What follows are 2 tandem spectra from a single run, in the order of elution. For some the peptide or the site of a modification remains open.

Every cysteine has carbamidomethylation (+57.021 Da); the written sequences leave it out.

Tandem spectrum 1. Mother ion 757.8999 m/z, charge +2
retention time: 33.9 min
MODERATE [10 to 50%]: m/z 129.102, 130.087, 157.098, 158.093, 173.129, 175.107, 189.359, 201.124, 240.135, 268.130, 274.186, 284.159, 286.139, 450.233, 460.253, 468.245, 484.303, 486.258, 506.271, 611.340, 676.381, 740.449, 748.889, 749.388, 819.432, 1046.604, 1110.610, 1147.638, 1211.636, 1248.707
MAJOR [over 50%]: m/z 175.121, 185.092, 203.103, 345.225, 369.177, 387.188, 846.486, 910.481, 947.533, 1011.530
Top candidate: TTTTVTGIEM(ox)FR(me)K
How sure: favoured
Not ruled out: TTTTVTGIE(me)M(ox)FRK [outside chance]
Same sequence; the site is what is uncertain.
Protein: Elongation factor Tu (tuf, A0ABY6ICY7) | Organism: Streptomyces peucetius
Assigned peaks, taking the likeliest candidate: y1-H2O 129.10, y1-NH3 130.09, int. TV-CO 173.13, a2 175.11, b2-H2O 185.09, int. TV 201.12, b2 203.10, b3-H2O 286.14, b4-H2O 387.19, b5-H2O 486.26, y8 2+ 506.27, y4 611.34, y5-CH4SO 676.38, prec-H2O 2+ 748.89, prec-NH3 2+ 749.39, y7-CH4SO 846.49, y7 910.48, y8-CH4SO 947.53, y8 1011.53, y9-CH4SO 1046.60, y9 1110.61, y10 1211.64

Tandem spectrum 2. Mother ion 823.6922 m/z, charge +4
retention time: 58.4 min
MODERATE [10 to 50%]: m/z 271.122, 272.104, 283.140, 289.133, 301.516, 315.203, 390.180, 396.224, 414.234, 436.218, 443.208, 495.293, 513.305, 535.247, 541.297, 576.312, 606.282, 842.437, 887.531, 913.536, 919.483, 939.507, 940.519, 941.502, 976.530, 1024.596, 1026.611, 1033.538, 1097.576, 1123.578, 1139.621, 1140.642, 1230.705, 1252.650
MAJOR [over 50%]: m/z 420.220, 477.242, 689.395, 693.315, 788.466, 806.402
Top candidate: CKTPFHNVIKDAGIQLSEIDHVVLVGGSTR selected as M+1
How sure: probable
Protein: Chaperone protein DnaK (dnaK, A0ABY6IB50) | Organism: Streptomyces peucetius
Assigned peaks: b2-H2O 271.12, b2-NH3 272.10, b2 289.13, b3 390.18, y4 420.22, b7 2+ 443.21, y5 477.24, y6 576.31, y7 689.40, y8 788.47, y9 887.53, y18 2+ 940.52, y10 1024.60, y20 2+ 1033.54, y11 1139.62

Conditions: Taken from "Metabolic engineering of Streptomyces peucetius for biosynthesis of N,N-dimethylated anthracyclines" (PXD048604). The sample derives from Streptomyces peucetius subsp. caesius. Peptides were generated by digestion with trypsin. For these measurements the instrument was Q Exactive HF and fragmentation was done by HCD.